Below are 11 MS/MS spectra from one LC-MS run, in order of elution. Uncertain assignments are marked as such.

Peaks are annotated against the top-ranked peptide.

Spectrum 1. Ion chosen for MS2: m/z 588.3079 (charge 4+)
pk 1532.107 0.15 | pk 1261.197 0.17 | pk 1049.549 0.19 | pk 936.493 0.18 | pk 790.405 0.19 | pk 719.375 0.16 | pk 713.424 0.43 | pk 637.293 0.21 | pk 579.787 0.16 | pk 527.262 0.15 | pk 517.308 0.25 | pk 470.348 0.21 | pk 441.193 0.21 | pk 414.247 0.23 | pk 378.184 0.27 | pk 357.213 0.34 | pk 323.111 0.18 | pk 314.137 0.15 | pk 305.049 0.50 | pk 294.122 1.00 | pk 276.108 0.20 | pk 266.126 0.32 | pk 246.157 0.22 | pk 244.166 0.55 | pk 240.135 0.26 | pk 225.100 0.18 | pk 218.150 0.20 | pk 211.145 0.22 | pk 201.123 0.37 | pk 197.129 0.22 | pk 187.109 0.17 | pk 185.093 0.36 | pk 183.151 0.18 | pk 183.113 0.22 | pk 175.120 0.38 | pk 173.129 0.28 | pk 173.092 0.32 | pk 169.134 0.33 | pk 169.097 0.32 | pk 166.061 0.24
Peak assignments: 218.150 is y2, 517.308 is y5, 713.424 is y7, 357.213 is y7 2+, 185.093 is b2, 314.137 is b3, 637.293 is b6, 201.123 is y2-NH3
Likeliest peptide: SPESHVTESKPAEKEPVAEVAK picked at isotope +1 (good, 90%)
Theoretical neutral mass: 2348.1860 Da; Residues whose order the peaks leave open: S1-P2, S4-V6, T7-E15, P16-V17, A18-V20, A21-K22

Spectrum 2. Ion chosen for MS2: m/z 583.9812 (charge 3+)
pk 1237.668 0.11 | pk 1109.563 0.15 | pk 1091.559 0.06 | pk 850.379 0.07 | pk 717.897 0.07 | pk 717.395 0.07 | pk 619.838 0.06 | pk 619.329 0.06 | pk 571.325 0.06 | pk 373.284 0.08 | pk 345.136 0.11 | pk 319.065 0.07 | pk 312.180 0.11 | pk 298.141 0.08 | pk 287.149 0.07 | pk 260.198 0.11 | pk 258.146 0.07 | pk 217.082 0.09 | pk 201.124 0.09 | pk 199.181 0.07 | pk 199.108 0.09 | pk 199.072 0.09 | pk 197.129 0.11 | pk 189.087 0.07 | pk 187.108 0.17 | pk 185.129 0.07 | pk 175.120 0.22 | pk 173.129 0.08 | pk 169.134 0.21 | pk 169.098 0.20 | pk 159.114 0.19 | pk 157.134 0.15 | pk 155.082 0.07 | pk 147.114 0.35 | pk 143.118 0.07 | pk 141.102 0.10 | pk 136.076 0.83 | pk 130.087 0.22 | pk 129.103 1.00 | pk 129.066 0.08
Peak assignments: 147.114 is y1, 260.198 is y2, 373.284 is y3, 1109.563 is y9, 1237.668 is y10, 619.329 is y10 2+, 717.395 is y12 2+, 187.108 is b2, 129.103 is y1-H2O, 130.087 is y1-NH3, 1091.559 is y9-H2O, 169.098 is b2-H2O, 298.141 is b3-H2O, 312.180 is b6-NH3 2+, 159.114 is a2, 169.134 is internal PV-CO, 189.087 is internal SE-CO, 197.129 is internal PV, 199.072 is internal SE-H2O, 217.082 is internal SE, 136.076 is Imm-Y, 717.897 is y12 2+ iso1
Likeliest peptide: VSEPVKSEYGYHLIK picked at isotope +1 (firm, 99%)
Theoretical neutral mass: 1747.9145 Da; Residues whose order the peaks leave open: V1-S2, P4-V5, S7-H12

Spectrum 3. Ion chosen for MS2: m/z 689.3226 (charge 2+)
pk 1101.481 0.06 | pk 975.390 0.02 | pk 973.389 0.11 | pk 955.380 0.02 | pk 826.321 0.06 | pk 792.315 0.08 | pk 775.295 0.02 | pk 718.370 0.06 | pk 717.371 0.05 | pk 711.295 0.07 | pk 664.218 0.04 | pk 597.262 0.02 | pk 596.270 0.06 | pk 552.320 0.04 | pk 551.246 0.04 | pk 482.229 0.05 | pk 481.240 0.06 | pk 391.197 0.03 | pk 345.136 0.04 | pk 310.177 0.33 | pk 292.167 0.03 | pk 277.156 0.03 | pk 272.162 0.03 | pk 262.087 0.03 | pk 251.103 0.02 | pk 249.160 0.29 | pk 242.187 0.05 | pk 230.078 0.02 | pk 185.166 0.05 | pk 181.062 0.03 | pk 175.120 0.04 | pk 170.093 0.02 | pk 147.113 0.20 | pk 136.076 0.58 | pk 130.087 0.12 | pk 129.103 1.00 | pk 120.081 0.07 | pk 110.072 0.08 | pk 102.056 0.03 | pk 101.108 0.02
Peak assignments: 147.113 is y1, 310.177 is y2, 481.240 is y4, 596.270 is y5, 711.295 is y6, 826.321 is y7, 973.389 is y8, 1101.481 is y9, 551.246 is y9 2+, 277.156 is b2, 552.320 is b4, 129.103 is y1-H2O, 130.087 is y1-NH3, 292.167 is y2-H2O, 955.380 is y8-H2O, 249.160 is a2, 242.187 is internal LK, 391.197 is internal KFD, 101.108 is Imm-K, 120.081 is Imm-F, 136.076 is Imm-Y
Likeliest peptide: YLKFDN(deam)DGNYK (tentative, 55%); YLKFDNDGN(deam)YK (tentative, 45%)
The doubt is over which residue is modified.

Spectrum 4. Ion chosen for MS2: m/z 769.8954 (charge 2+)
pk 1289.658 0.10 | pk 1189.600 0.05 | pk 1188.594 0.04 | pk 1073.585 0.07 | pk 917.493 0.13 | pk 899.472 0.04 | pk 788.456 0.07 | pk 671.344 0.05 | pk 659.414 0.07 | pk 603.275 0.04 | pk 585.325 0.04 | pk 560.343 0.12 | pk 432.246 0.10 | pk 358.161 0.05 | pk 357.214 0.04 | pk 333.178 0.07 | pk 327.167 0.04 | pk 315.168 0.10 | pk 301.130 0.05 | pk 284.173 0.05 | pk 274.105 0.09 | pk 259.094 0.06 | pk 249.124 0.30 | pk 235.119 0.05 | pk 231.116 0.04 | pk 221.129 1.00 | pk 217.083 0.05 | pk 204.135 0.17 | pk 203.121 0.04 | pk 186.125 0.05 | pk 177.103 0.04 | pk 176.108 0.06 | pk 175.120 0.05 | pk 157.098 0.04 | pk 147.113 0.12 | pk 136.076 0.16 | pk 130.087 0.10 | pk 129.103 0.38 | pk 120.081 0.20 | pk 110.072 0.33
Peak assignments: 147.113 is y1, 204.135 is y2, 333.178 is y3, 432.246 is y4, 560.343 is y5, 659.414 is y6, 788.456 is y7, 917.493 is y8, 1073.585 is y10, 1289.658 is y12, 249.124 is b2, 129.103 is y1-H2O, 130.087 is y1-NH3, 186.125 is y2-H2O, 315.168 is y3-H2O, 899.472 is y8-H2O, 231.116 is b2-H2O, 603.275 is b6-H2O, 221.129 is a2, 157.098 is internal GV, 217.083 is internal TD, 259.094 is internal EE, 274.105 is internal TDG, 357.214 is internal EVK, 358.161 is internal VEE, 120.081 is Imm-F
Likeliest peptide: TFTDGVEEVKVEGK picked at isotope +1 (firm, 99%)
Theoretical neutral mass: 1536.7672 Da; Residues whose order the peaks leave open: T1-F2, T3-D4, G5-V6

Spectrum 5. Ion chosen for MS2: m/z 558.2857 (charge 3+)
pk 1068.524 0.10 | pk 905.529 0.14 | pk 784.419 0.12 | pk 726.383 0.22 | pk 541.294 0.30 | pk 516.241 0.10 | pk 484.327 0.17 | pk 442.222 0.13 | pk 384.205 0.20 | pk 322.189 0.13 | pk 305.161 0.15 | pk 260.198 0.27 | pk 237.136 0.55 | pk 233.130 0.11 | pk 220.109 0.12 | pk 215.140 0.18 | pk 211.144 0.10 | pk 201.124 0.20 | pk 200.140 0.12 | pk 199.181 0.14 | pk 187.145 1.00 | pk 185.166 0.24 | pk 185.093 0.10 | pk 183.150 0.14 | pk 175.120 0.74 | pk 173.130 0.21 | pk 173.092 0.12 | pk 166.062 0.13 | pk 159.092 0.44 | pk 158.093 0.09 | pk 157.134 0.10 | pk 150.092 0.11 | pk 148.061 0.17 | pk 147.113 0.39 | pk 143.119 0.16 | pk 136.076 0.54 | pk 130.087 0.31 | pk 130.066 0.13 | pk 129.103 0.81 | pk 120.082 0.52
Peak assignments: 147.113 is y1, 260.198 is y2, 1068.524 is y9, 215.140 is b2, 129.103 is y1-H2O, 130.087 is y1-NH3, 187.145 is a2, 120.082 is Imm-F, 159.092 is Imm-W
Likeliest peptide: TLTTWSTFKDDDLK picked at isotope +2 (fair, 80%)

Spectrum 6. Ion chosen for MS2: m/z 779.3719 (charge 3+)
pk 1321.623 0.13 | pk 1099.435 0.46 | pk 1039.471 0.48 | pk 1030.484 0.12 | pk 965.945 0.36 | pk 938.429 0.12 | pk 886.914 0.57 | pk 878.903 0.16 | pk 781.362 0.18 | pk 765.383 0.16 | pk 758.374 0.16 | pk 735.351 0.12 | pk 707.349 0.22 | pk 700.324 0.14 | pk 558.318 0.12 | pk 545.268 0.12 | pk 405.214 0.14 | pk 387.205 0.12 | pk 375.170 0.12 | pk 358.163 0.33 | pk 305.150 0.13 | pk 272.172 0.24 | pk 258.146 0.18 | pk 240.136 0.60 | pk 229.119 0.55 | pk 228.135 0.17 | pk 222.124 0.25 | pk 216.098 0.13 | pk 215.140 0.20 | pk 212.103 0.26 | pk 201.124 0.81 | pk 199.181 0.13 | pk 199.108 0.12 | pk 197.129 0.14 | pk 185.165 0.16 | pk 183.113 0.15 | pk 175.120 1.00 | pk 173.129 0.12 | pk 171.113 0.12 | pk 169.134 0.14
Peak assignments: 175.120 is y1, 781.362 is y11 2+, 886.914 is y13 2+, 965.945 is y15 2+, 1039.471 is y16 2+, 258.146 is b2, 405.214 is b3, 558.318 is y4-NH3, 1030.484 is y16-H2O 2+, 240.136 is b2-H2O, 387.205 is b3-H2O, 545.268 is b5-H2O, 171.113 is internal TP-CO, 199.108 is internal TP, 212.103 is internal PN, 375.170 is internal PNY
Likeliest peptide: EKFGTPNYLYC(cam)EEEPFRR picked at isotope +1 (good, 90%)
Theoretical neutral mass: 2334.0739 Da; Residues whose order the peaks leave open: E1-K2, G4-T5, P6-N7, Y8-R17

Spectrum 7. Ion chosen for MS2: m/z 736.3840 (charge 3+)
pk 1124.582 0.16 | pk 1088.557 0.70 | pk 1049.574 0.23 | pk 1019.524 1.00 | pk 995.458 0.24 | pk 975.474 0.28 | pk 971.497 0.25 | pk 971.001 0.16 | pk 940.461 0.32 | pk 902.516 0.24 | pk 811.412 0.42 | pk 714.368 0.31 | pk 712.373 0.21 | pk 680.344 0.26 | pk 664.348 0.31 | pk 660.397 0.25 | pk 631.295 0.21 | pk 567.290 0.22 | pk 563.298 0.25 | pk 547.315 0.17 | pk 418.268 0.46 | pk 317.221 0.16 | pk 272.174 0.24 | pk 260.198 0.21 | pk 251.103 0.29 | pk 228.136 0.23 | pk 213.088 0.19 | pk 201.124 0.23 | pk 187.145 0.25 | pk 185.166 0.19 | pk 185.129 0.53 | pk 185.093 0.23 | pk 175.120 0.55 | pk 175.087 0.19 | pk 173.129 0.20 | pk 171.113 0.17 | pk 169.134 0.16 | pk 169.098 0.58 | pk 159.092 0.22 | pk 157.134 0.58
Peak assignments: 260.198 is y2, 317.221 is y3, 418.268 is y4, 547.315 is y5, 660.397 is y6, 971.001 is y17 2+, 1019.524 is y18 2+, 712.373 is y19 3+, 169.098 is b2, 201.124 is y4-NH3 2+, 971.497 is y17 2+ iso1
Likeliest peptide: APPSFEERETTTTVLETGLK picked at isotope +1 (good, 90%)
Theoretical neutral mass: 2205.1165 Da; Residues whose order the peaks leave open: S4-V14, L19-K20

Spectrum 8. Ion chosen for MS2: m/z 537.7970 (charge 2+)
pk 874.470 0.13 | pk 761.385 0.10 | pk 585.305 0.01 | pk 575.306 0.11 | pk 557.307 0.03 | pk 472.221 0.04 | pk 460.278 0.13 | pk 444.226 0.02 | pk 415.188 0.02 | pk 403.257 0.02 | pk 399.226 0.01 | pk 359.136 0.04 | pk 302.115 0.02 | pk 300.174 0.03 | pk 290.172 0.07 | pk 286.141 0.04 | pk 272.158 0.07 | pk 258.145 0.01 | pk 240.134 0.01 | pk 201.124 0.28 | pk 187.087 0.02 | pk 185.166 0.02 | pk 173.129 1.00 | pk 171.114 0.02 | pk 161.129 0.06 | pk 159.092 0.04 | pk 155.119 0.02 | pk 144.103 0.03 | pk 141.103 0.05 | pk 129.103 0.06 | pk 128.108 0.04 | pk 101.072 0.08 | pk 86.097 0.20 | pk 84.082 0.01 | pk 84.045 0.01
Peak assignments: 161.129 is y1, 290.172 is y2, 403.257 is y3, 460.278 is y4, 575.306 is y5, 761.385 is y6, 874.470 is y7, 201.124 is b2, 144.103 is y1-NH3, 173.129 is a2, 171.114 is internal GL, 286.141 is internal DGL, 300.174 is internal LW, 302.115 is internal WD, 359.136 is internal WDG, 472.221 is internal LWDG, 84.045 is Imm-E-H2O, 86.097 is Imm-L/I, 159.092 is Imm-W
Likeliest peptide: TVLWDGLEK(me) (tentative, 50%); TVLWDGLE(me)K (speculative, 35%)
The doubt is over which residue is modified.

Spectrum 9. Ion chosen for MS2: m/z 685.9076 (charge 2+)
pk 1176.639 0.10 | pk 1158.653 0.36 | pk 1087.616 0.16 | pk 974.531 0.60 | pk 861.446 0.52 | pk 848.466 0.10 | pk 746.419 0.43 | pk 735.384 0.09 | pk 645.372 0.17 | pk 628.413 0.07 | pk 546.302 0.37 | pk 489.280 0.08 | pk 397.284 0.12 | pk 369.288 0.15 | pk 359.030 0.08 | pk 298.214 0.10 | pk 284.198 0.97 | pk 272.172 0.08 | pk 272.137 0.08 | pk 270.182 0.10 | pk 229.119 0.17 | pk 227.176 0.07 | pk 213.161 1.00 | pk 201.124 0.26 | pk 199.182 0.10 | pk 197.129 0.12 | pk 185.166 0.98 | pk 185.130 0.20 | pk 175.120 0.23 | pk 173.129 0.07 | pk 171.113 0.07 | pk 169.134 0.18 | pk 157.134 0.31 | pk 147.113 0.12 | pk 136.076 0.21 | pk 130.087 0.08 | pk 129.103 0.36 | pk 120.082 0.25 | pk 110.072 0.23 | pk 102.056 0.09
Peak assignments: 175.120 is y1, 489.280 is y4, 546.302 is y5, 645.372 is y6, 746.419 is y7, 861.446 is y8, 974.531 is y9, 1087.616 is y10, 1158.653 is y11, 213.161 is b2, 284.198 is b3, 397.284 is b4, 272.137 is y2-NH3, 185.166 is a2, 369.288 is a4, 157.134 is internal AI-CO, 171.113 is internal VA, 173.129 is internal TV-CO, 185.130 is internal AI, 199.182 is internal IL-CO, 201.124 is internal TV, 227.176 is internal IL, 229.119 is internal LD, 298.214 is internal AIL
Likeliest peptide: LVAILDTVGSINR (firm, 99%)
Theoretical neutral mass: 1369.7929 Da; Precursor mass error: +5.6 ppm; Specificity: one end was not made by the enzyme; Residues whose order the peaks leave open: L1-V2, S10-N12

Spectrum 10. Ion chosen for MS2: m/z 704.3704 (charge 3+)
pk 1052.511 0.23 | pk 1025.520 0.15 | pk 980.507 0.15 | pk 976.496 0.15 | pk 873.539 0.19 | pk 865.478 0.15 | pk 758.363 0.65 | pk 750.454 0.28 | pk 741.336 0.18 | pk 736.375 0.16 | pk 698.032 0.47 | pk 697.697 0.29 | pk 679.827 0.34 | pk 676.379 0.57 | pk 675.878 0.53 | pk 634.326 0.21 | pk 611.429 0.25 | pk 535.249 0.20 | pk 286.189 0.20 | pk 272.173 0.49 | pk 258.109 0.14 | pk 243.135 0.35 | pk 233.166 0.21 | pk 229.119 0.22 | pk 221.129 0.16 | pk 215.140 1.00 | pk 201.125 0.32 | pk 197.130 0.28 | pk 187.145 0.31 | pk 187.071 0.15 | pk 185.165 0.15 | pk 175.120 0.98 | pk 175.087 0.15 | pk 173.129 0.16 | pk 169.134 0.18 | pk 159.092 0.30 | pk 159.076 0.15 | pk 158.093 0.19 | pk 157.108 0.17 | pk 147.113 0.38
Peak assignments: 175.120 is y1, 750.454 is y6, 865.478 is y7, 980.507 is y8, 675.878 is y11 2+, 976.496 is y16 2+, 758.363 is b6, 679.827 is b11 2+, 736.375 is b12 2+, 157.108 is y1-H2O, 158.093 is y1-NH3, 741.336 is b6-NH3, 697.697 is p-NH3 3+, 159.092 is Imm-W, 676.379 is y11 2+ iso1, 698.032 is p-NH3 3+ iso1
Likeliest peptide: RWSVNDITRDDIFTLTR picked at isotope +3 (good, 90%)
Theoretical neutral mass: 2107.0811 Da; Residues whose order the peaks leave open: W2-D6, I7-R9, F13-T16

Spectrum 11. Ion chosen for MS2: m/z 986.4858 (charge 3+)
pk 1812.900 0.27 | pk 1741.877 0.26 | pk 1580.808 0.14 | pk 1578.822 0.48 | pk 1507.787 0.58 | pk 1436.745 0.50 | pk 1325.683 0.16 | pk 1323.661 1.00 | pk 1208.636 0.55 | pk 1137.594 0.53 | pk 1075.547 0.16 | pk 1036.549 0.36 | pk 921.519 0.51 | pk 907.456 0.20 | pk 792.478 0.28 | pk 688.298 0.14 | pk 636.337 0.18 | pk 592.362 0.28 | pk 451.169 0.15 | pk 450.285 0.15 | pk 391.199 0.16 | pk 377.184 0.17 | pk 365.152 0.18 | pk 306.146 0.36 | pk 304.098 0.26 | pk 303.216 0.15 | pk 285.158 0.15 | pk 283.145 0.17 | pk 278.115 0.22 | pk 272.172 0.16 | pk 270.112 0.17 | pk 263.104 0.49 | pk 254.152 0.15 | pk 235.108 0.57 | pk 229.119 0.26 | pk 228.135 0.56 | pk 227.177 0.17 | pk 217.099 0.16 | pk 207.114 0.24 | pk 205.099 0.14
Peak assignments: 303.216 is y2, 450.285 is y3, 592.362 is y5, 792.478 is y7, 921.519 is y8, 1036.549 is y9, 1137.594 is y10, 1208.636 is y11, 1323.661 is y12, 1436.745 is y13, 1507.787 is y14, 1578.822 is y15, 1741.877 is y16, 263.104 is b2, 451.169 is b4, 235.108 is a2, 205.099 is internal GF, 228.135 is internal NL, 229.119 is internal ID, 278.115 is internal YN, 285.158 is internal NLG, 304.098 is internal DMG, 306.146 is internal AYA, 377.184 is internal AYAA, 391.199 is internal YNL
Likeliest peptide: FDMGFYNLGVAYAAIDATDESIAAFKR picked at isotope +1 (firm, 98%)
Theoretical neutral mass: 2955.4113 Da; Residues whose order the peaks leave open: F1-D2, M3-G4, F5-A11, S21-I22, K26-R27

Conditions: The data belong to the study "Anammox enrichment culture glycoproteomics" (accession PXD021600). Species listed for the study: Candidatus Kuenenia stuttgartensis and Candidatus Brocadia sapporoensis. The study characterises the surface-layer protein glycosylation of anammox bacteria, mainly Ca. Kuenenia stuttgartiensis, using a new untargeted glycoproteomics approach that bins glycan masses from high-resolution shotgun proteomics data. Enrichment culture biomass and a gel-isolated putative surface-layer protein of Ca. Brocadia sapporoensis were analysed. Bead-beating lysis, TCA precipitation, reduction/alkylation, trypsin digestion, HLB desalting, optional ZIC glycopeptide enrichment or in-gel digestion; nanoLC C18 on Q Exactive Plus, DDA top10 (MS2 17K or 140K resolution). Sample conditions: material: enrichment culture biomass. Proteolysis was carried out with trypsin. Fragmentation method: HCD.